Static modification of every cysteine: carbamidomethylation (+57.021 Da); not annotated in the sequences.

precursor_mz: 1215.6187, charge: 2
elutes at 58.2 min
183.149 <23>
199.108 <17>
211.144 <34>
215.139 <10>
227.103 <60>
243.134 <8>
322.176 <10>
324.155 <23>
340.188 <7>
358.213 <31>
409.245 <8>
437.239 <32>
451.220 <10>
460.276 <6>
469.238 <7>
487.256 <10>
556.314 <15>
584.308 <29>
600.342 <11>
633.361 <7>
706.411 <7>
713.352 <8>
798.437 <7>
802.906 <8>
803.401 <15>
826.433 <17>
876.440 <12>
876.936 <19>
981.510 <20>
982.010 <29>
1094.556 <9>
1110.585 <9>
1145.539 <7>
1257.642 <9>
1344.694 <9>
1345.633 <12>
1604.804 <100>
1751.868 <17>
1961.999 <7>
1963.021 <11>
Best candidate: ELPEPLFPYSFFEQFVEAIK
Confidence in the match: 0.99
Not ruled out: -
Modified residues: none; Elemental formula: C120H168N22O32; Calculated mass: 2429.2195 Da; Bonds covered: 10 of 19; Protein: Rho GTPase-activating protein 15 (ARHGAP15, Q53QZ3); Residues: 361-380; Residues whose order the peaks leave open: E1-L2, P5-L6, P8-Y9, F12-Q14, F15-V16, E17-K20
Annotation: 183.149 internal LP-28; 199.108 internal PE-28; 211.144 internal LP; 215.139 a2; 227.103 internal PE; 243.134 b2; 322.176 b3-18; 324.155 internal PEP; 340.188 b3; 358.213 internal PLF; 437.239 internal LPEP; 451.220 b4-18; 460.276 y4; 487.256 internal EPLF; 584.308 internal PEPLF; 706.411 y6; 798.437 a7; 802.906 y13^2+; 803.401 y13^2+ iso1; 826.433 b7; 876.440 y14^2+; 876.936 y14^2+ iso1; 981.510 y16^2+; 982.010 y16^2+ iso1; 1094.556 y18^2+; 1110.585 y9; 1257.642 y10; 1344.694 y11; 1604.804 y13; 1751.868 y14; 1961.999 y16

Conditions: The specimen is from Homo sapiens. Protease used: trypsin. Fragmentation was carried out by HCD.